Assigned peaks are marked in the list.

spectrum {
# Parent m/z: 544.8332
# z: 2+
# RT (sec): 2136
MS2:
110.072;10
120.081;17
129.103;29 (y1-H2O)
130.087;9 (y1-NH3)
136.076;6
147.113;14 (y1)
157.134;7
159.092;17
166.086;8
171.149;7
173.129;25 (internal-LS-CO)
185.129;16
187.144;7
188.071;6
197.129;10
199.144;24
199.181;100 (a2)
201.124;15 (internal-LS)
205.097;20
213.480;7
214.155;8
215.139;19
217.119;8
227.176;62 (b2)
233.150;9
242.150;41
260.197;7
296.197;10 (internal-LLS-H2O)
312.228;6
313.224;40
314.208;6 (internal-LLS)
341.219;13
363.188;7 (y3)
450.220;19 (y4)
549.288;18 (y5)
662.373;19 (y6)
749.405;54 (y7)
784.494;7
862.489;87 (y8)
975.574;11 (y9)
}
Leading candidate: LLLSLVSSEK
Est. probability: 99%
Elemental formula: C49H89N11O16 | Intensity explained: 60% | Source protein: Dot/Icm T4SS effector Lem1 (lem1, A0AAN5Q353) | Species: Legionella pneumophila | Precursor neutral mass: 1087.652 Da

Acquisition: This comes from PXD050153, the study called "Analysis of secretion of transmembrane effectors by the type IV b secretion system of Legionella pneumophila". Species of origin: Legionella pneumophila. Cleavage enzyme: trypsin. Note that the data were acquired on Q Exactive with HCD fragmentation.